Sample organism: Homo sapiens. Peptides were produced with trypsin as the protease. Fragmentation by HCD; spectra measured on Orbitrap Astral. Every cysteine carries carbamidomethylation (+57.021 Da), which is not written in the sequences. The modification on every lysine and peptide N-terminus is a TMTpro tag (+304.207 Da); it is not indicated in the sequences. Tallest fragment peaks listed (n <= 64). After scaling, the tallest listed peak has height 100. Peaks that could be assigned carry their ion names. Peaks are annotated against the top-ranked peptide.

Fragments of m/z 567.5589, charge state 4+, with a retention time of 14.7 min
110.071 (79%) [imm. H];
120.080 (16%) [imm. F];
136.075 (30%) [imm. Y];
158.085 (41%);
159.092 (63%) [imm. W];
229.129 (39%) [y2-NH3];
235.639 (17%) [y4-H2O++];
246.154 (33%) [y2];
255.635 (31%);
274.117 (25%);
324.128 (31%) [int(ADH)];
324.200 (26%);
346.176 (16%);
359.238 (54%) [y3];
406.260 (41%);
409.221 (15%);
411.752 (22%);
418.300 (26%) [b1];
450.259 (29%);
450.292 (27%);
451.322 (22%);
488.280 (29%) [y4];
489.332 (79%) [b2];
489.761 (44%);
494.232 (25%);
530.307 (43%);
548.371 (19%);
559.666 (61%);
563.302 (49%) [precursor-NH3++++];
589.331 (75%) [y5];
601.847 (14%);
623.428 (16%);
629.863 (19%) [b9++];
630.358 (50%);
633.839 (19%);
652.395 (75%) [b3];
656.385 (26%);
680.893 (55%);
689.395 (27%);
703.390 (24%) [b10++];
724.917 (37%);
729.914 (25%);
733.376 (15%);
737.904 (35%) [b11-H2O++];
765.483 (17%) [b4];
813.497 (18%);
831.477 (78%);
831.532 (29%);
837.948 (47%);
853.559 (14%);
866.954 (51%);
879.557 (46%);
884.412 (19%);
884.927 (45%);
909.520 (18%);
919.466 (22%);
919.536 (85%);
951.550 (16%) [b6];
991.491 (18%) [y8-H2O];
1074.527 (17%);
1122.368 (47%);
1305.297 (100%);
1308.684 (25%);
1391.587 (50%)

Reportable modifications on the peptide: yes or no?
The answer is no.

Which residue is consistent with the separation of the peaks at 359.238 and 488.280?
Spacing 129.042 -> glutamate (E), residue mass 129.043.

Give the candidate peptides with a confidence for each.
LAYIADHLGFSWTELAR (confidence 0.99)

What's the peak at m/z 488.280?
The ion at m/z 488.280 is y4, corresponding to the last 4 residues (ELAR), charge 1+.

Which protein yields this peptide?
Ankyrin-2 (ANK2, Q01484), residues 3573 to 3589.

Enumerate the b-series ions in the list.
b1, b2, b3, b4, b6, b9 and b10.